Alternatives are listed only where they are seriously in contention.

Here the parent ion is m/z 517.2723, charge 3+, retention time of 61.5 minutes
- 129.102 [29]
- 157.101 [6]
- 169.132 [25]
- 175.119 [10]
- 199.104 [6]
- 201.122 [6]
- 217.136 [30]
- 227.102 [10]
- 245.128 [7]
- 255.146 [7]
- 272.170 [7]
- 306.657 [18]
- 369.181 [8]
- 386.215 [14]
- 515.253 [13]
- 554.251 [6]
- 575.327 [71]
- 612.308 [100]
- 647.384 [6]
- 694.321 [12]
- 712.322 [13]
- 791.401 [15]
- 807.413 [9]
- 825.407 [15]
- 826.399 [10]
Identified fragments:
y1	175.119
y2	272.170
y3	386.215
y4	515.253
y5	612.308
y5^2	306.657
b4	554.251
b6	712.322
b7	825.407
y2-NH3	255.146
y3-NH3	369.181
b6-H2O	694.321
b7-H2O	807.413
int PE	227.102
Peptide candidates:
* KYFDGTIIPENPR (near certain, 99%)
Mods: none
Chemical formula: C71H108N18O21
Calculated monoisotopic mass: 1548.7936 Da
Mass error: +0.9 ppm
Share of listed intensity explained: 54%
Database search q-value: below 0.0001
From protein: Alanine--tRNA ligase (alaS, Q04JW5)
Position in protein: 50-62
Taxon: Streptococcus pneumoniae

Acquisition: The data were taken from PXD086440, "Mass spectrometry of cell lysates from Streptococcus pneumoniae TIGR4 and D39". Organisms in this study: Streptococcus pneumoniae TIGR4 and Streptococcus pneumoniae D39. Filtered lysates separated on Superdex 75 SEC; fractions 4-5 concentrated (10 kDa cutoff), run on 12% SDS-PAGE, Coomassie-stained bands excised and trypsin-digested; LC-MS/MS on Q Exactive HF. Experimental condition: strain: TIGR4; genotype: wild type; material: cell lysate; extract: size-exclusion fractions 4-5, >10 kDa, SDS-PAGE band. The enzyme used for digestion was trypsin. Spectra were acquired on Q Exactive HF.